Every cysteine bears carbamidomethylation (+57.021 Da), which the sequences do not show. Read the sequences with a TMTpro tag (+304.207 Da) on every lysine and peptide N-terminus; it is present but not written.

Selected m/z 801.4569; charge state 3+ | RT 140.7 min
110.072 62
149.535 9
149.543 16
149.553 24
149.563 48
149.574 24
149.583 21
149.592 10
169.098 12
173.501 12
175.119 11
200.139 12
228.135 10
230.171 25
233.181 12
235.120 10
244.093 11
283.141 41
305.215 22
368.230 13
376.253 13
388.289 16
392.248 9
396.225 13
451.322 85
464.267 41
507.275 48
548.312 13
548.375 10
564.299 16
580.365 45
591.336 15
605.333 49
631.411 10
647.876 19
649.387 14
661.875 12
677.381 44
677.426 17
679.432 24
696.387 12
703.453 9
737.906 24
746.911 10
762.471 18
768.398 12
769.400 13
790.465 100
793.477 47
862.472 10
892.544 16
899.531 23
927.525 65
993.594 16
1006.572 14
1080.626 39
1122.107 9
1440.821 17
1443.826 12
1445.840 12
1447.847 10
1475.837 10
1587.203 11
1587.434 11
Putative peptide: SN(+0.98)GLIHPANISTVNVEK, probability 0.99
Modified residues: deamidation on N2
Formula: C93[13C]14H178N24[15N]4O33
Backbone bonds with an ion: 15 of 16
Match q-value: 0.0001
Protein: Kinesin-like protein KIF2C (Kif2c, Q922S8)
Position in protein: 19-35
Precursor neutral mass: 2401.349 Da
Order not fixed by the main ion series: P7-A8
Annotated peaks: imm H (110.072); PA internal (169.098); NI-CO internal (200.139); NI internal (228.135); HP internal (235.120); PAN internal (283.141); intact tag (305.215); b1 (392.248); PANI internal (396.225); y1 (451.322); b6 2+ (464.267); b2 (507.275); b8 2+ (548.312); b3 (564.299); y2 (580.365); b9 2+ (605.333); a4 (649.387); b10 2+ (661.875); b4 (677.381); y3 (679.432); b11-H2O 2+ (696.387); b12-H2O 2+ (746.911); a5 (762.471); b5 (790.465); y4 (793.477); b14 2+ (862.472); y5 (892.544); a6 (899.531); b6 (927.525); y6 (993.594); b7-H2O (1006.572); y7 (1080.626); y11 (1475.837)

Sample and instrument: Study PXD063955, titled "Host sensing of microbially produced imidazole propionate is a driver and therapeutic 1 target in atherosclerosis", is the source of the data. Sample: Mus musculus. The study tests whether the microbial metabolite imidazole propionate (ImP) drives atherosclerosis through the imidazoline-1 receptor in myeloid cells. Mouse bone marrow-derived macrophages and embryonic fibroblasts were treated in vitro with or without ImP (10 µM), with or without the receptor antagonist AGN192403, for 3 h, then analysed by proteomics and phosphoproteomics. The digesting enzyme was trypsin. Run on Orbitrap Fusion, fragmented with HCD.